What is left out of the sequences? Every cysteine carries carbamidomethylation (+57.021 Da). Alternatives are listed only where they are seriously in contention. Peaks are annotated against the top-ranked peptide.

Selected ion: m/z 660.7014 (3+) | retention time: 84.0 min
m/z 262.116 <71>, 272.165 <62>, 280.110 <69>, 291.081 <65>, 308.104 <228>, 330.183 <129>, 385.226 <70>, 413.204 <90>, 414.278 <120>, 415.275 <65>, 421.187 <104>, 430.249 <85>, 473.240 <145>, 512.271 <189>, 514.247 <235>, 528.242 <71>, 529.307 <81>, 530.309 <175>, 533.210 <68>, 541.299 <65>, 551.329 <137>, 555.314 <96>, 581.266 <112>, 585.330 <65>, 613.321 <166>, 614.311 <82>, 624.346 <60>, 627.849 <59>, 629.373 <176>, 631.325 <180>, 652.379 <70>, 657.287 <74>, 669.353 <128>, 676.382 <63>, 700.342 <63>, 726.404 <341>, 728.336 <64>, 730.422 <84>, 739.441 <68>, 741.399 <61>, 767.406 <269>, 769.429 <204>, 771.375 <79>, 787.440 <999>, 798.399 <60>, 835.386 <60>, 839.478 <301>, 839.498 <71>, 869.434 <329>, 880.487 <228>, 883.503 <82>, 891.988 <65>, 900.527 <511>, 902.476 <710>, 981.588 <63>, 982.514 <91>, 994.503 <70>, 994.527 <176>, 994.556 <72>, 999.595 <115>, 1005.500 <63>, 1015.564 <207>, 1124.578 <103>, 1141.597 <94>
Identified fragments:
y4: 414.28
y5 +H: 551.33
y6 +T: 652.38
y7 +D: 767.41
y8 +I: 880.49
y9 +N: 994.53
y10 +F: 1141.60
y11++ +I: 627.85
b5: 514.25
b6 +V: 613.32
b7 +L: 726.40
b8 +I: 839.48
y10-NH3: 1124.58
internal PLSD: 413.20
internal PLSDV: 512.27
What it could be: {"TPLSDVLIFNIDTHPLGK": 0.99}
Chemical formula: C91H146N22O27; Bond coverage: 10 of 17; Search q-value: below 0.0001; Protein: Histone-binding protein RBBP4 N-terminal domain-containing protein (BJG266_LOCUS11112, A0A814CVH1); Protein positions: 148-165
Likely also present: LVDNLNAEIVLGTVQNIR, charge 3, m/z 661.04; its peaks: y4 530.31, b5 555.31, y5 629.37, b6 669.35, y6 730.42, y7 787.44, b8 869.43, y8 900.53, b9 982.51, y9 999.60

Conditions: Origin (species): Adineta vaga. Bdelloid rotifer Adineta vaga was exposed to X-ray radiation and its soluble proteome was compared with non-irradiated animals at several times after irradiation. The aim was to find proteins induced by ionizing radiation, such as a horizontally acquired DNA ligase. Sample details: material: whole animal soluble protein extract. The digesting enzyme was trypsin. Mass spectrometer: timsTOF Pro.